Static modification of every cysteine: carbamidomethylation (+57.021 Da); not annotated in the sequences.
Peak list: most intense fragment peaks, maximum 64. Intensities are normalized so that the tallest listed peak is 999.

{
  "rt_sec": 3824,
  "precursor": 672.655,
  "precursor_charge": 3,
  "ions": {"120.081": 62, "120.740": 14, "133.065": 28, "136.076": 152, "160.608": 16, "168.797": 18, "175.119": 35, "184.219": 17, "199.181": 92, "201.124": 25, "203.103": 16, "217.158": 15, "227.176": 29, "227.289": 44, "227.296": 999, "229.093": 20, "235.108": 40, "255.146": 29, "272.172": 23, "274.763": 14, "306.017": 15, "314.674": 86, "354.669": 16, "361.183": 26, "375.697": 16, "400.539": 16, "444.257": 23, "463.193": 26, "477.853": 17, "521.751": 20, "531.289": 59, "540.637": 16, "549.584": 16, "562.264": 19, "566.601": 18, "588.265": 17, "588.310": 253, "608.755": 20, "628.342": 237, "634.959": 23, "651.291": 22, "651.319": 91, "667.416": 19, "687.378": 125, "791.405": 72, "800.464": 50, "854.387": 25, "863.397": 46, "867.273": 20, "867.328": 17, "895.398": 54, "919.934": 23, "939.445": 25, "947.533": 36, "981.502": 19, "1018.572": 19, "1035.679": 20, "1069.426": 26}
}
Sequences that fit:
- YANNVLSGGTTM(ox)YPGIADR (strong, 90%)
Molecular formula: C86H134N24O30S; Calculated mass: 2014.9418 Da; Explained intensity: 25%; Bond coverage: 8 of 18; Precursor neutral mass: 2014.943 Da; Peptide ends: one end was not made by the enzyme
Peaks accounted for: y6 628.342, immonium Y 136.076, parent-64(3+) 651.319, y6(2+) 314.674, y7 791.405, y5 531.289, b2 235.108, y1 175.119, y3 361.183, b4 463.193, b5 562.264

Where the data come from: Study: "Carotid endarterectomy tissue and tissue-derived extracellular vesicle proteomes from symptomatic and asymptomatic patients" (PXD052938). The specimen is from Homo sapiens. Tissue was pulverised and extracted in RIPA buffer. EVs were isolated by collagenase digestion, size exclusion chromatography and density gradient ultracentrifugation. Digestion used the PreOmics iST kit (Lys-C/trypsin). Label-free LC-MS/MS was run on an Orbitrap Exploris 480. The digesting enzyme was trypsin. Note that the data were acquired on Orbitrap Exploris 480 with HCD fragmentation.